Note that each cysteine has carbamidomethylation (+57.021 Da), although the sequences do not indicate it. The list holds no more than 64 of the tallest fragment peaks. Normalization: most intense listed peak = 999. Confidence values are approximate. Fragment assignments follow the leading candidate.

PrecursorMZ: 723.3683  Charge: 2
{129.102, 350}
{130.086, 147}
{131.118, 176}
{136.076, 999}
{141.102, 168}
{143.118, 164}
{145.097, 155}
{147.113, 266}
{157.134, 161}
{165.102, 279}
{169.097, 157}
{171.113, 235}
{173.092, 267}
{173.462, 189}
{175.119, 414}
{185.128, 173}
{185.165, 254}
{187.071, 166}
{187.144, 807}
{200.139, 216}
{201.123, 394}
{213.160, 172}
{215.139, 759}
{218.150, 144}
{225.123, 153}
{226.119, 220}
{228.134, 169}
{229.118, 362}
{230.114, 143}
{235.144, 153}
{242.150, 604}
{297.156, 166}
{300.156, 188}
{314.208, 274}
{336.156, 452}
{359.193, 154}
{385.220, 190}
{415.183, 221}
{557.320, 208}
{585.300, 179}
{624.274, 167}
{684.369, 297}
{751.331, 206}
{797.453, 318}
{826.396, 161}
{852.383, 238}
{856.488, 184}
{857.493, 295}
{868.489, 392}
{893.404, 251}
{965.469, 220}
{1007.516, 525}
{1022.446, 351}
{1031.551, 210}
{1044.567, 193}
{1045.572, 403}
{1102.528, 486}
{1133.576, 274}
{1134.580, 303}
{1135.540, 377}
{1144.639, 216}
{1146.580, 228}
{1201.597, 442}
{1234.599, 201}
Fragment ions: [(147.113, "y1 +K"), (385.220, "y3 +HT"), (585.300, "y5 +EA"), (684.369, "y6 +V"), (797.453, "y7 +L"), (868.489, "y8 +A"), (1031.551, "y9 +Y"), (1146.580, "y10 +D"), (187.071, "b2 +AD"), (300.156, "b3 +I"), (415.183, "b4 +D"), (129.102, "y1-H2O"), (130.086, "y1-NH3"), (136.076, "Imm-Y")]
Match: ADIDYALVEAHTK - 0.99
Molecular formula: C64H100N16O22
Calculated mass: 1444.7198 Da
Backbone bonds with an ion: 9 of 12
Order not fixed by the main ion series: A1-D2, E9-A10, H11-T12

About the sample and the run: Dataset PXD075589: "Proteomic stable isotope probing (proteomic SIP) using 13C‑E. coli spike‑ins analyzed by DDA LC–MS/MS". Recorded for this sample: organism: mouse gut microbiome with Escherichia coli spike-in; material: feces peptides spiked with E. coli peptides; treatment: 13C-labeled E. coli peptide spike-in; dose: 2 atom% 13C. Enzyme used for proteolysis: trypsin. The mass spectrometer used was Orbitrap Fusion, with HCD as the fragmentation method.